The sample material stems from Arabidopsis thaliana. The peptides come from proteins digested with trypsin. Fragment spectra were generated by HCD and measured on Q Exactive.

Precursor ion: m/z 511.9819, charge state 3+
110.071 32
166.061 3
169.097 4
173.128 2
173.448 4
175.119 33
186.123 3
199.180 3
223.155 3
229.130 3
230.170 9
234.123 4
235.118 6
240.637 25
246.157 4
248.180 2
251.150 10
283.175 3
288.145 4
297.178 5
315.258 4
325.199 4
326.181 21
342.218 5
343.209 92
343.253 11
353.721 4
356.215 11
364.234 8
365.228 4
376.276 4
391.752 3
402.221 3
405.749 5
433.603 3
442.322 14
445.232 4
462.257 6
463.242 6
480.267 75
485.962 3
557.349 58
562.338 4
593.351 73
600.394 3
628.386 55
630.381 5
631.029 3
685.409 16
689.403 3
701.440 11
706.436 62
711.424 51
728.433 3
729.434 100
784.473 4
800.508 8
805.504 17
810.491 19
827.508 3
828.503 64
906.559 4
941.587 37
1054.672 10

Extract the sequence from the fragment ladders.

Taking the precursor at m/z 511.9819 with its charge of 3+, we get a neutral mass of 1532.924 Da.

y series, read from the C-terminus, starting from water plus a proton (19.018):
y1 175.119: +156.101 = R
y2 246.157: +71.038 = A
y3 343.209: +97.052 = P
y4 480.267: +137.058 = H
y5 593.351: +113.084 = L/I
y6 706.436: +113.085 = L/I
y7 805.504: +99.068 = V
y8 906.559: +101.055 = T
What is left from the last y ion to MH+: 627.37 = a stretch of undetermined residues

b series (read from the N-terminus; start 1.007, a proton):
b1 343.253: +342.246 = L/I with the terminal +229.16
b2 442.322: +99.069 = V
b3 557.349: +115.027 = D
b4 628.386: +71.037 = A
b5 729.434: +101.048 = T
b6 828.503: +99.069 = V
b7 941.587: +113.084 = L/I
b8 1054.672: +113.085 = L/I

The spectrum matches [TMT6plex]-LVDATVLLHPAR, whose calculated mass is 1532.924 Da. The masses do not tell L from I, so that choice is not read from the ladders.

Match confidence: 99%
Peak labels:
* 110.071 = imm. H
* 169.097 = int PA
* 175.119 = y1
* 223.155 = int LH-CO
* 229.130 = y2-NH3
* 230.170 = whole tag
* 235.118 = int HP
* 240.637 = y4(2+)
* 246.157 = y2
* 251.150 = int LH
* 297.178 = y5(2+)
* 315.258 = a1
* 325.199 = y3-H2O
* 326.181 = y3-NH3
* 343.209 = y3
* 343.253 = b1
* 353.721 = y6(2+)
* 364.234 = int LLH
* 442.322 = b2
* 462.257 = y4-H2O
* 463.242 = y4-NH3
* 480.267 = y4
* 557.349 = b3
* 593.351 = y5
* 600.394 = a4
* 628.386 = b4
* 689.403 = y6-NH3
* 701.440 = a5
* 706.436 = y6
* 711.424 = b5-H2O
* 729.434 = b5
* 800.508 = a6
* 805.504 = y7
* 810.491 = b6-H2O
* 828.503 = b6
* 906.559 = y8
* 941.587 = b7
* 1054.672 = b8